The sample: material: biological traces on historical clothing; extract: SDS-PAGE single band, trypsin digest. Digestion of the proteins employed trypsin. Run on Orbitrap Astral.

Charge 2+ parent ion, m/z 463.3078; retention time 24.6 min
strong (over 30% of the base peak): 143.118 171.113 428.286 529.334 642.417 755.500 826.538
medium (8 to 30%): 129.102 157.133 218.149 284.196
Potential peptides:
1) VALLTPIAK (prob. 75%)
2) VALLTPLAK (prob. 25%)
Fragment annotation for the leading candidate:
b2 171.113
y7 755.500
y5 529.334
y6 642.417
y4 428.286
a2 143.118
y8 826.538
b3 284.196
y2 218.149
y1-H2O 129.102